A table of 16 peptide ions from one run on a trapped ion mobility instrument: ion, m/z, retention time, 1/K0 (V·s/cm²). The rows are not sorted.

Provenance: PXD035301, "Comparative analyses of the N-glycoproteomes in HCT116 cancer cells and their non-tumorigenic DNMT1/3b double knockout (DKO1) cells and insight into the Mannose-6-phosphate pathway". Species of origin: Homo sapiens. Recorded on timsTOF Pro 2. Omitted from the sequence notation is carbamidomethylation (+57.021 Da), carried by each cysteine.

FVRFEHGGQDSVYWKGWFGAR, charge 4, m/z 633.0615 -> 1/K0 0.922, RT 34.1 min
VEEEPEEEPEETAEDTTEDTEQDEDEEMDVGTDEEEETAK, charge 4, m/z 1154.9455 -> 1/K0 1.119, RT 31.8 min
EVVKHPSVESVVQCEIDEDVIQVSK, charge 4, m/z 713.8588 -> 1/K0 0.802, RT 38.1 min
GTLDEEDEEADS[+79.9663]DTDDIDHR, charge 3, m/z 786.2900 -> 1/K0 0.915, RT 21.1 min
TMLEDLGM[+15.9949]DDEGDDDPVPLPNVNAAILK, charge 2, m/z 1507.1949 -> 1/K0 1.385, RT 48.9 min
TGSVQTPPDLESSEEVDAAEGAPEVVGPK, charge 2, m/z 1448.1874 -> 1/K0 1.344, RT 34.2 min
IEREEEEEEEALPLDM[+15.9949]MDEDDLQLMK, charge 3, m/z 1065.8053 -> 1/K0 1.049, RT 42.1 min
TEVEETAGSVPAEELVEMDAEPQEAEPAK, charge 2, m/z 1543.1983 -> 1/K0 1.404, RT 38.4 min
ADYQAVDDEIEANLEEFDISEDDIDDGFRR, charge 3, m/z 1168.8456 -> 1/K0 1.088, RT 49.4 min
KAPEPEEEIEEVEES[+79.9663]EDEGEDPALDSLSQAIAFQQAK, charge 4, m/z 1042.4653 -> 1/K0 0.982, RT 48.0 min
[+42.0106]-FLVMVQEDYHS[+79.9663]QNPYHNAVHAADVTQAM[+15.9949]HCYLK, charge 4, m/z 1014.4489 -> 1/K0 1.067, RT 36.4 min
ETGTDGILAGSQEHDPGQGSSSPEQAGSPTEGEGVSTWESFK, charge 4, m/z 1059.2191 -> 1/K0 1.132, RT 34.7 min
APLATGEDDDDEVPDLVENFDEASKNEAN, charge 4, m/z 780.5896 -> 1/K0 0.979, RT 43.1 min
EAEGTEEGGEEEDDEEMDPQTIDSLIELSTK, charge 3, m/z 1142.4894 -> 1/K0 1.111, RT 48.7 min
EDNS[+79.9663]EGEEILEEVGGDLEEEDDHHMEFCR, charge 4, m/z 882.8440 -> 1/K0 1.052, RT 44.9 min
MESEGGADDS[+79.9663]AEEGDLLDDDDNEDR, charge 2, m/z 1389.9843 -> 1/K0 1.290, RT 29.9 min